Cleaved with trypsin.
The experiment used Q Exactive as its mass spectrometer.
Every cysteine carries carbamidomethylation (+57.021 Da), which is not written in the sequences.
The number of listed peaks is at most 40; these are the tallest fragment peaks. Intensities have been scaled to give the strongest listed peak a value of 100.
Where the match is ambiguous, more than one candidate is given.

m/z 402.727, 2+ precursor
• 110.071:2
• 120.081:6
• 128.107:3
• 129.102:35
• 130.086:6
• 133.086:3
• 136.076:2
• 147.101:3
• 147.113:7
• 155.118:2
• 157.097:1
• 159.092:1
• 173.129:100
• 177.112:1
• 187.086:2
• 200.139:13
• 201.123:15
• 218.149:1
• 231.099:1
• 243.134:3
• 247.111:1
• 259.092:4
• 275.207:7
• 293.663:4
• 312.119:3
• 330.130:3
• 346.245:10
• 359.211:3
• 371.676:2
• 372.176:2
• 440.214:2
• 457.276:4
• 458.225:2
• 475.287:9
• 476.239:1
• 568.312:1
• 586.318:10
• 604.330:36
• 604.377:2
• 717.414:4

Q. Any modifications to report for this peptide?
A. No, nothing to report.

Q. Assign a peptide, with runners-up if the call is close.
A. SLEEAKK
Conf.: confident, 99%

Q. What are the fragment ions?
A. y1-H2O 129.102, y1-NH3 130.086, y1 147.113, a2 173.129, int AK 200.139, b2 201.123, int EE-CO 231.099, int LE 243.134, int EE 259.092, y2 275.207, y5-H2O 2+ 293.663, int EEA-H2O 312.119, int EEA 330.130, y3 346.245, y6 2+ 359.211, int LEE 372.176, y4-H2O 457.276, int EEAK 458.225, y4 475.287, y5-H2O 586.318, y5 604.330, y6 717.414

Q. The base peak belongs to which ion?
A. The peak at m/z 173.129 is the ion a2, which here means the first 2 residues (SL), charge 1+, minus CO.

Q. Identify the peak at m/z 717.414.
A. That's y6 at m/z 717.414, in other words the last 6 residues (LEEAKK), charge 1+.